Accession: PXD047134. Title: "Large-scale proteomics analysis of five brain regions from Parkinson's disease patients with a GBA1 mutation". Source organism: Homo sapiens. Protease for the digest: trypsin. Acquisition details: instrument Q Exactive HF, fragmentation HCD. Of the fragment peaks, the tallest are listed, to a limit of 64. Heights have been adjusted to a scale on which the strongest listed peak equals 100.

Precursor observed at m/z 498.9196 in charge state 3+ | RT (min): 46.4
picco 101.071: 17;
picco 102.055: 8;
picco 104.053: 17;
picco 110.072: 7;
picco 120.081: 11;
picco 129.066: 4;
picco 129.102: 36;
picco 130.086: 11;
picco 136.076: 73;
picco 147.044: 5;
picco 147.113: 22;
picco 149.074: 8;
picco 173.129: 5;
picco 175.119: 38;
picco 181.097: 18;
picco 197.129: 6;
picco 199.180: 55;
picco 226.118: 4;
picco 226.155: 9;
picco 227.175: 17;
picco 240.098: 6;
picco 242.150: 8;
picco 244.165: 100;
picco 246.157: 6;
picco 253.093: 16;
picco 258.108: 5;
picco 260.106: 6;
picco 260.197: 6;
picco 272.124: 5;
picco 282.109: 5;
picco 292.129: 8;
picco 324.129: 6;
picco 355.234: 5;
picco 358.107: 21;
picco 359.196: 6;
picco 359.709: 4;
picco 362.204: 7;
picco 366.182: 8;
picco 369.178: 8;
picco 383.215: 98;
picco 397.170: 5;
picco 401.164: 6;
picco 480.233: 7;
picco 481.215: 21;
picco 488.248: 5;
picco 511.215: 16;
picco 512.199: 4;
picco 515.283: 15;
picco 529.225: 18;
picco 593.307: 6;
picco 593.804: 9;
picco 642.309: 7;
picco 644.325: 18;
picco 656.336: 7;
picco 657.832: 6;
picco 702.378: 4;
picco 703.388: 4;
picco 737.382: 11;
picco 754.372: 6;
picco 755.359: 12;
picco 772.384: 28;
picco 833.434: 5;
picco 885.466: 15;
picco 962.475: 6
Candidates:
- YQQLEDDKLSQK - probable
Mods: none
Bonds covered: 6 of 11
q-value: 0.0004
Precursor neutral mass: 1493.737 Da
Peptide ends: one end was not made by the enzyme
Residues the ladder does not order: Y1-Q2, Q3-L4, D7-L9, S10-Q11
Fragment matches:
m/z 147.113: y1
m/z 362.204: y3
m/z 359.709: y6^2
m/z 833.434: y7
m/z 962.475: y8
m/z 292.129: b2
m/z 129.102: y1-18
m/z 130.086: y1-17
m/z 593.307: y10-18^2
m/z 593.804: y10-17^2
m/z 657.832: y11-17^2
m/z 101.071: immonium Q
m/z 102.055: immonium E
m/z 136.076: immonium Y